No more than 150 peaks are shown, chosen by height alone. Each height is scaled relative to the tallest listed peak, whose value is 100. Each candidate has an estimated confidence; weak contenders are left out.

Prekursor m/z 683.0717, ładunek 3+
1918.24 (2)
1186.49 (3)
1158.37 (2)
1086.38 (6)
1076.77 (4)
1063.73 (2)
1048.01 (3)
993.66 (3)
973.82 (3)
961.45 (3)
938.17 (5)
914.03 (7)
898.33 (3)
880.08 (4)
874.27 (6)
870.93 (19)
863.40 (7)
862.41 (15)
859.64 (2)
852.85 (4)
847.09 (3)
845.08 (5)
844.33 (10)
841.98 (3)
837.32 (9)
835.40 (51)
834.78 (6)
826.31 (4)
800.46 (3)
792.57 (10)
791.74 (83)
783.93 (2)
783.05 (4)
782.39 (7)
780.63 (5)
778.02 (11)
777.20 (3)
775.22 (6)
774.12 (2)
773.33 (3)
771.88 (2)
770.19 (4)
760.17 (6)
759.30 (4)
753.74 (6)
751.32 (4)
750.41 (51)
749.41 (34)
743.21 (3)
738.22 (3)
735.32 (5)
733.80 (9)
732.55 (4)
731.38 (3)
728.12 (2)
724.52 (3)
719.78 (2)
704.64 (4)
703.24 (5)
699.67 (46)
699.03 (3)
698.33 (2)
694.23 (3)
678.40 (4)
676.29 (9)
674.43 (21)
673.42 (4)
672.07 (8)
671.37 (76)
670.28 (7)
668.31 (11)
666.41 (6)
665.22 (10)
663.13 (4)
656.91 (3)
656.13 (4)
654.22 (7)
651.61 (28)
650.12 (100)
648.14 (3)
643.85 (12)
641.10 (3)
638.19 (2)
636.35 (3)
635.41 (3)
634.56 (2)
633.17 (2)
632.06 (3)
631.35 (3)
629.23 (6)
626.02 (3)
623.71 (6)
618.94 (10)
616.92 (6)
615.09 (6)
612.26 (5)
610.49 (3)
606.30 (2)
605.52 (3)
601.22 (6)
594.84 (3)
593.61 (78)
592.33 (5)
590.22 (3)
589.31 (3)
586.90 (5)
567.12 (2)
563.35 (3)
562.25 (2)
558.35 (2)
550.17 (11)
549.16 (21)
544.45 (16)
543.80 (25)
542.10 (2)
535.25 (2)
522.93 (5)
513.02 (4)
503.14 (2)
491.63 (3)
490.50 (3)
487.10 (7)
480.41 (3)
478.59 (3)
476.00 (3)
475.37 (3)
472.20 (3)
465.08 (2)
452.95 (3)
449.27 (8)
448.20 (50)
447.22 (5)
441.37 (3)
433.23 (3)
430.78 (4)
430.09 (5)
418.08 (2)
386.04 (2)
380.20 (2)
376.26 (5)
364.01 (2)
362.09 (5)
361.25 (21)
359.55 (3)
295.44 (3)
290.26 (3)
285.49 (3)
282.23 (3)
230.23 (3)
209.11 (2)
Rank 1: [TMT6plex]-AYVLTPVLVLVTTSADR [near certain]
Mods: a TMT 6/10/11-plex tag on the N-terminus | Formula: C91[13C]4H160N21[15N]O27 | Error: +0.2 ppm | Matched intensity: 50% | Bonds covered: 10 of 16 | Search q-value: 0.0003 | Organism: Paratrimastix pyriformis | Observed mass: 2046.193 Da | Order taken from the database: A1-V3, T5-L8, D16-R17
Labelled peaks: 290.26 y2, 361.25 y3, 362.09 y3 13C, 448.20 y4, 449.27 y4 13C, 535.25 a3, 543.80 b8²⁺, 549.16 y5, 563.35 b3, 593.61 b9²⁺, 650.12 b10²⁺ or y6, 676.29 b4, 699.67 b11²⁺, 731.38 y7-H2O, 733.80 y14-H2O²⁺, 749.41 y7, 750.41 b12²⁺, 791.74 b13-H2O²⁺, 835.40 b14-H2O²⁺, 844.33 b14²⁺ or y8-H2O, 862.41 y8, 863.40 y8 13C, 870.93 b15-H2O²⁺ or b15-NH3²⁺, 961.45 y9

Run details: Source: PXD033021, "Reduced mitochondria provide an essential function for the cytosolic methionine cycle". The biological material was derived from Paratrimastix pyriformis. Recorded for this sample: material: cells; tmt channels: differential centrifugation subcellular fractions (LOPIT). Digestion was done with trypsin. Instrument: Orbitrap Fusion, CID. Fragment m/z values are accurate only to about 0.5.